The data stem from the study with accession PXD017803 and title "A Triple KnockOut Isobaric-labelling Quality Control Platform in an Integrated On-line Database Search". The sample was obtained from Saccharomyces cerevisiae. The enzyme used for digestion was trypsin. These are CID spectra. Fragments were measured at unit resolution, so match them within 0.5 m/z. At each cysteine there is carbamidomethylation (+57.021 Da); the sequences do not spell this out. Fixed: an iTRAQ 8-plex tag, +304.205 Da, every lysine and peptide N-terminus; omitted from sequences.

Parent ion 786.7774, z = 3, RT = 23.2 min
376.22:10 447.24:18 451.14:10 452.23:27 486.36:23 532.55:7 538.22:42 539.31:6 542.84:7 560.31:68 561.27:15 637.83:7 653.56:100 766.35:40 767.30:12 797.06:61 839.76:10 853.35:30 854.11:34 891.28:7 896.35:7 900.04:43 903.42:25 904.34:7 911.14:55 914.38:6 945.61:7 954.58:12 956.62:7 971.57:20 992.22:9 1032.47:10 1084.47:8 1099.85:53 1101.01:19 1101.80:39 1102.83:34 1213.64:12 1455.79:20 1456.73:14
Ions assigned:
ion	m/z
y1 +K	451.14
y2 +S	538.22
y4 +ID	766.35
y5 +H	903.42
y5(2+)	452.23
y6 +E	1032.47
y8(2+) +EL	637.83
y13(2+)	900.04
y14(2+) +I	956.62
y15(2+) +A	992.22
b1 +A	376.22
b2 +A	447.24
b3 +I	560.31
b6 +PEQ	914.38
b7 +G	971.57
b7(2+)	486.36
b8 +I	1084.47
b8(2+)	542.84
b9 +E	1213.64
b11 +LE	1455.79
b12(2+) +H	797.06
b13(2+) +I	853.35
b14(2+) +D	911.14
b15(2+) +S	954.58
b6-H2O	896.35
b15-H2O(2+)	945.61
y2 iso1	539.31
b3 iso1	561.27
y4 iso1	767.30
y5 iso1	904.34
b11 iso1	1456.73
Proposed peptide: AAIPEQGIELEHIDSK (prob. 0.99)
Modified residues: only the fixed ones
Precursor error: +2.2 ppm
Matched intensity: 68%
Species: Saccharomyces cerevisiae
Neutral mass: 2357.310 Da